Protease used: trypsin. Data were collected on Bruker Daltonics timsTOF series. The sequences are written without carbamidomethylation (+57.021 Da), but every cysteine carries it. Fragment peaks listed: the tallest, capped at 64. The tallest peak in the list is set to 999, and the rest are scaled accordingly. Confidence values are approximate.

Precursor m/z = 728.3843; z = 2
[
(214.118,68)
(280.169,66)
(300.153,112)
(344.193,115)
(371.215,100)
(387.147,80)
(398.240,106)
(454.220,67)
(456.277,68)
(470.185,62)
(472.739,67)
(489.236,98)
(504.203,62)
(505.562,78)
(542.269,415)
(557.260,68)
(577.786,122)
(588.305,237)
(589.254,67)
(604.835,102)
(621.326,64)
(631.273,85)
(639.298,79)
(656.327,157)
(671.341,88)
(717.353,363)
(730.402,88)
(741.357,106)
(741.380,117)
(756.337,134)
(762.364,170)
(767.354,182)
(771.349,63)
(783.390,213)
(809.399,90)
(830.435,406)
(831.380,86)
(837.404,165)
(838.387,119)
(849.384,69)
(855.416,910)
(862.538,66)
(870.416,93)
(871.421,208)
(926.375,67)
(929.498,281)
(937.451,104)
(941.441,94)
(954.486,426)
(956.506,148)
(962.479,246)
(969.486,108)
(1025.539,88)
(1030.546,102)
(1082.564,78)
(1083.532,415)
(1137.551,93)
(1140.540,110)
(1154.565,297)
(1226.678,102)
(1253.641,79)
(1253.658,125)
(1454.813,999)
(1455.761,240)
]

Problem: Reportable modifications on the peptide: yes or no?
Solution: No, none.

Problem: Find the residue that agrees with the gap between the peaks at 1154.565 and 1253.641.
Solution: Taking the difference yields 99.076, in agreement with valine (V), residue mass 99.068.

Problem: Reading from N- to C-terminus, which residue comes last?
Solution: A, that is, alanine.

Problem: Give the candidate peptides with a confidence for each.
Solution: NVALEEQAVEAVLA
Conf.: high
Alternative assignments: none

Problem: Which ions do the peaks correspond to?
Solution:
855.416 b8
954.486 b9
1083.532 b10
1154.565 b11
929.498 y9
1455.761 parent
767.354 b7-NH3
837.404 b8-H2O
656.327 b6
838.387 b8-NH3
300.153 AVE internal
398.240 b4
937.451 b9-NH3
1137.551 b11-NH3
639.298 b6-NH3
1253.641 b12
214.118 b2

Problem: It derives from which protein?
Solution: Trigger factor (tig, P0A851, Escherichia coli), residues 400 to 413.

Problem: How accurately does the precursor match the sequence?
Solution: Theoretical m/z = 728.3881, thus error = -5.2 ppm.